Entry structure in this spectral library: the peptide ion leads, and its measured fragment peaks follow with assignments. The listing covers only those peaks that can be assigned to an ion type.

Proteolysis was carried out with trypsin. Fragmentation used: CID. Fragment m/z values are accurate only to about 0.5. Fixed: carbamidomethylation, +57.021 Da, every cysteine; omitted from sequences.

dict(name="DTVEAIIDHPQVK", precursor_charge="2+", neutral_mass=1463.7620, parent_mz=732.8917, msms=[(298.25, 119, "b(3)-H2O+"), (316.21, 49, "b(3)+"), (374.30, 46, "y(3)+"), (427.24, 46, "b(4)-H2O+"), (445.23, 89, "b(4)+"), (453.35, 81, "y(4)-H2O+"), (471.31, 580, "y(4)+"), (472.26, 142, "y(4)+ iso1"), (475.40, 47, "y(8)++"), (498.22, 198, "b(5)-H2O+"), (516.15, 298, "b(5)+"), (566.44, 117, "y(10)-H2O++"), (575.46, 224, "y(10)++"), (590.34, 243, "y(5)-H2O+"), (608.33, 520, "y(5)+"), (609.32, 84, "y(5)+ iso1"), (742.43, 39, "b(7)+"), (818.41, 77, "y(7)-H2O+"), (836.48, 1000, "y(7)+"), (837.49, 331, "y(7)+ iso1"), (949.58, 556, "y(8)+"), (950.57, 244, "y(8)+ iso1"), (994.50, 296, "b(9)+"), (995.58, 97, "b(9)+ iso1"), (1003.57, 46, "y(9)-NH3+"), (1020.57, 468, "y(9)+"), (1021.61, 200, "y(9)+ iso1"), (1131.71, 53, "y(10)-H2O+"), (1149.59, 207, "y(10)+"), (1150.62, 113, "y(10)+ iso1"), (1219.59, 38, "b(11)+"), (1318.64, 106, "b(12)+"), (1319.76, 74, "b(12)+ iso1")])
Assignment confidence: confident, 99%

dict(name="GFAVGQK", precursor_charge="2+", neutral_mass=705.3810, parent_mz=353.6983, msms=[(120.10, 91, "imm F"), (129.10, 40, "y(1)-H2O+"), (147.09, 47, "y(1)+"), (177.07, 371, "a(2)+"), (205.04, 277, "b(2)+"), (275.25, 27, "y(2)+"), (276.17, 234, "b(3)+"), (375.21, 89, "b(4)+"), (431.28, 336, "y(4)+"), (432.27, 33, "b(5)+"), (485.28, 43, "y(5)-NH3+"), (502.29, 1000, "y(5)+"), (503.28, 118, "y(5)+ iso1"), (560.25, 22, "b(6)+")])
Assignment confidence: confident, 99%

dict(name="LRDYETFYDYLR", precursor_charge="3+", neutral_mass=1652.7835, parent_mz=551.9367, msms=[(175.14, 35, "y(1)+"), (288.26, 56, "y(2)+"), (365.44, 305, "y(5)++"), (385.27, 40, "b(3)+"), (389.88, 128, "b(6)++"), (463.43, 309, "b(7)++"), (566.32, 722, "y(4)+"), (567.32, 142, "y(4)+ iso1"), (602.45, 134, "b(9)++"), (660.31, 35, "b(5)-NH3+"), (677.39, 207, "b(5)+"), (678.41, 76, "b(5)+ iso1"), (729.45, 1000, "y(5)+"), (730.41, 233, "y(5)+ iso1"), (760.44, 69, "b(6)-H2O+"), (761.48, 32, "b(6)-H2O+ iso1"), (778.41, 281, "b(6)+"), (779.42, 108, "b(6)+ iso1"), (876.44, 80, "y(6)+"), (877.49, 32, "y(6)+ iso1"), (925.48, 185, "b(7)+"), (926.49, 80, "b(7)+ iso1")])
Assignment confidence: confident, 99%

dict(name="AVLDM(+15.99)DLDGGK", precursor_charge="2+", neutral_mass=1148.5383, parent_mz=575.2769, msms=[(261.22, 38, "y(3)+"), (489.38, 69, "y(5)+"), (490.37, 1000, "y(9)++"), (604.35, 59, "y(6)+"), (751.32, 107, "y(7)+"), (866.41, 291, "y(8)+"), (867.43, 53, "y(8)+ iso1"), (889.42, 36, "b(8)+"), (979.48, 283, "y(9)+"), (980.48, 59, "y(9)+ iso1")])
Assignment confidence: confident, 99%

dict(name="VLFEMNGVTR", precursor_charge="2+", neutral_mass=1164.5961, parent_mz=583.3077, msms=[(185.15, 85, "a(2)+"), (213.23, 119, "b(2)+"), (276.27, 88, "y(2)+"), (360.35, 60, "b(3)+"), (375.33, 36, "y(3)+"), (432.37, 167, "y(4)+"), (489.24, 91, "b(4)+"), (546.36, 32, "y(5)+"), (620.29, 71, "b(5)+"), (660.41, 41, "y(6)-NH3+"), (677.45, 652, "y(6)+"), (678.40, 139, "y(6)+ iso1"), (717.37, 35, "b(6)-NH3+"), (734.37, 34, "b(6)+"), (788.48, 27, "y(7)-H2O+"), (806.46, 406, "y(7)+"), (807.41, 103, "y(7)+ iso1"), (873.53, 30, "b(8)-NH3+"), (890.50, 44, "b(8)+"), (935.48, 64, "y(8)-H2O+"), (936.52, 67, "y(8)-NH3+"), (937.57, 31, "y(8)-NH3+ iso1"), (953.51, 1000, "y(8)+"), (954.48, 289, "y(8)+ iso1")])
Assignment confidence: confident, 99%